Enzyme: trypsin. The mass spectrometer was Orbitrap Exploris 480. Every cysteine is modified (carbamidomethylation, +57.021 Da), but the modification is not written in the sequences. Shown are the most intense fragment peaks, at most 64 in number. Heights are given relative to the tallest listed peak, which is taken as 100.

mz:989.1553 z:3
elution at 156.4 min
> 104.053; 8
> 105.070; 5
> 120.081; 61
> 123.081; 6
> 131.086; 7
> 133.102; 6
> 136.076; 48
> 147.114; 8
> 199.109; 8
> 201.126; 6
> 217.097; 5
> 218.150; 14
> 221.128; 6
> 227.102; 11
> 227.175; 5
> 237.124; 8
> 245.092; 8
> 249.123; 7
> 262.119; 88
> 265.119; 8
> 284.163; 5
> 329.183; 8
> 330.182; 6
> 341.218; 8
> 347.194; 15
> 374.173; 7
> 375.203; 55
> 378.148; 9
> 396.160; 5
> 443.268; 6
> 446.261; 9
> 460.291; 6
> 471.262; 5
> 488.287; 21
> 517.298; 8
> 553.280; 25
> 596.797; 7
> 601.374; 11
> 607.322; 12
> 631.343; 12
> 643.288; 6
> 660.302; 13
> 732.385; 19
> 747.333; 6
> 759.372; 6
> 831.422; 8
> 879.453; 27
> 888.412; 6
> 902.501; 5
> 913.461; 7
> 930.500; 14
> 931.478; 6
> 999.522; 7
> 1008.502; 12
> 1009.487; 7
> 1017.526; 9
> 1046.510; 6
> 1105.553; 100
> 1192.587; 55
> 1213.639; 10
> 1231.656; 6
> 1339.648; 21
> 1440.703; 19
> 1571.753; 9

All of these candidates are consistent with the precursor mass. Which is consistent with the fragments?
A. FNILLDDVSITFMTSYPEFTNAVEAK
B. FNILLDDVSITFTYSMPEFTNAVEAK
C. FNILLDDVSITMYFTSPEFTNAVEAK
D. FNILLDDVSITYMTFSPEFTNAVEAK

D

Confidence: confident, 99%
Assignments: 1105.55: y_10, 262.12: b_2, 120.08: Imm-F, 1192.59: y_11, 375.20: b_3, 136.08: Imm-Y, 879.45: y_8, 553.28: y_10^2+, 1339.65: y_12, 488.29: b_4, 732.39: y_7, 1440.70: y_13, 347.19: y_3, 218.15: y_2, 930.50: b_8, 660.30: internal PEFTNA, 631.34: y_6, 1008.50: y_9, 227.10: internal PE, 601.37: b_5, 1213.64: b_11-H2O, 1017.53: b_9, 378.15: internal TYM-H2O, 446.26: y_4, 1571.75: y_14, 104.05: Imm-M, 341.22: internal NIL, 329.18: y_3-H2O, 147.11: y_1, 517.30: y_5, 237.12: internal TY-CO, 245.09: b_2-NH3, 199.11: internal PE-CO, 831.42: b_7, 265.12: internal TY, 1009.49: y_18-H2O^2+, 913.46: b_8-NH3, 999.52: b_9-H2O, 596.80: y_11^2+, 249.12: internal TF, 374.17: internal PEF, 201.13: y_2-NH3, 221.13: internal TF-CO, 460.29: a_4, 1231.66: b_11, 227.18: internal IL, 471.26: b_4-NH3, 396.16: internal TYM, 902.50: a_8